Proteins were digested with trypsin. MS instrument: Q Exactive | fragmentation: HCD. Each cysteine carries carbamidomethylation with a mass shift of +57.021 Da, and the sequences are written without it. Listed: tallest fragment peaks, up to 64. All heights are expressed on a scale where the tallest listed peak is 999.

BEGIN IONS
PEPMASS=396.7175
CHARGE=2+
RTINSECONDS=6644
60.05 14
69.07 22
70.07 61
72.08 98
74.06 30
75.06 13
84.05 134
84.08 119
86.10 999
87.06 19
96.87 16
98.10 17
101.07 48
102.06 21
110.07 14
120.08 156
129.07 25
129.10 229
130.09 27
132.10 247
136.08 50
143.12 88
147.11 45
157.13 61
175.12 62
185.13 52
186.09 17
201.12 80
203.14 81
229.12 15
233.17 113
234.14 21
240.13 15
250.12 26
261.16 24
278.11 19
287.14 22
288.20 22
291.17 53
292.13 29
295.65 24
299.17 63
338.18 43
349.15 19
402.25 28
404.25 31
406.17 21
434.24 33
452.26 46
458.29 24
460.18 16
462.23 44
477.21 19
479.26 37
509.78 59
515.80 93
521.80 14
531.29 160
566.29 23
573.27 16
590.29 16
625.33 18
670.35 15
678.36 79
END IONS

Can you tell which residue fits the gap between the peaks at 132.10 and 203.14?
Gap: 71.04 | Match: alanine (A) | Residue mass: 71.04

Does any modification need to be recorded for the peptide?
No, none to report.

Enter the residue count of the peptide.
Number of residues: 7.

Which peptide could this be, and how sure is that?
IANYQAI
Estimated confidence: 95%
Other contenders: -

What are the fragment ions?
* 84.05 = imm(Q-NH3)
* 86.10 = imm(L/I)
* 87.06 = imm(N)
* 101.07 = imm(Q)
* 132.10 = y1
* 136.08 = imm(Y)
* 157.13 = a2
* 185.13 = b2
* 203.14 = y2
* 299.17 = b3
* 349.15 = internal-ANY
* 406.17 = internal-NYQ
* 434.24 = a4
* 462.23 = b4
* 477.21 = internal-ANYQ
* 573.27 = b5-NH3
* 590.29 = b5

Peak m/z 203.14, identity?
mz=203.14; ion=y2; description=the last 2 residues (AI), charge 1+

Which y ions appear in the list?
y1 and y2.

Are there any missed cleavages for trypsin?
None present.